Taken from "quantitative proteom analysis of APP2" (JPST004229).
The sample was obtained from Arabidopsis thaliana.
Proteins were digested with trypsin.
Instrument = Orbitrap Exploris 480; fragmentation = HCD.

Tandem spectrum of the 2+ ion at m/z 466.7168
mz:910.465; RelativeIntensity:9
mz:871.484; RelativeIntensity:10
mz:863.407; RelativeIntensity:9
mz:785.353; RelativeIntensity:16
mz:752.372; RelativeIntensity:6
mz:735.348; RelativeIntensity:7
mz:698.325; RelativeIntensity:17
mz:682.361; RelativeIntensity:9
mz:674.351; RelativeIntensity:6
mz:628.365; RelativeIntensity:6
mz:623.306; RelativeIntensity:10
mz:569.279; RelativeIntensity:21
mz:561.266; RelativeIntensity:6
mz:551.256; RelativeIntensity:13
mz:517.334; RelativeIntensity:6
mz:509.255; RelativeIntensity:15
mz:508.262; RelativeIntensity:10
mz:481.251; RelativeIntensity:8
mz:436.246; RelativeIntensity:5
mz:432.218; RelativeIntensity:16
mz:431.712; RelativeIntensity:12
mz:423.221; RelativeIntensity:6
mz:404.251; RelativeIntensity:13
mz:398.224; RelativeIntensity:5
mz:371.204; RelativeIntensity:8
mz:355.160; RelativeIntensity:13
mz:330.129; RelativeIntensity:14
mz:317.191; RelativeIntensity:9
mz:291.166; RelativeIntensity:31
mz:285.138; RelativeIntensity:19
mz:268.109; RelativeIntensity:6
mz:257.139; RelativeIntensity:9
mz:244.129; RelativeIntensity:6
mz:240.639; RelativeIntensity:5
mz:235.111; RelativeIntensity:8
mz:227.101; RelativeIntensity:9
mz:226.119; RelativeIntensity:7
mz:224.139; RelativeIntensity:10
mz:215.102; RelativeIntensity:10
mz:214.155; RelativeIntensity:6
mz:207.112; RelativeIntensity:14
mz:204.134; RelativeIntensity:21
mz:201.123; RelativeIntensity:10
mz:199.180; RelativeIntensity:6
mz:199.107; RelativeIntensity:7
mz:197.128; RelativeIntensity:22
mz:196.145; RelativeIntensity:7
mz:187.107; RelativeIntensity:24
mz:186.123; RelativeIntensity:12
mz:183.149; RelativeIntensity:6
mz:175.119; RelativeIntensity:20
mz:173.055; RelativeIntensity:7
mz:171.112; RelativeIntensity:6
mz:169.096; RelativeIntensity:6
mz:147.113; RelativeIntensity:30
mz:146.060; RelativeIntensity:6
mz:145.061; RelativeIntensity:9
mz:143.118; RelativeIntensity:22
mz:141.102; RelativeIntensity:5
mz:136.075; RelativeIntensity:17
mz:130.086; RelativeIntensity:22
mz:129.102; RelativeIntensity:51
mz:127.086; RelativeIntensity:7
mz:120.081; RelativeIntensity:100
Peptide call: FSFAW(+31.99)SR (confidence 70%)
Fragment assignments: [(120.081, "immonium F"), (175.119, "y1"), (698.325, "y5"), (785.353, "y6"), (207.112, "a2"), (551.256, "y4")]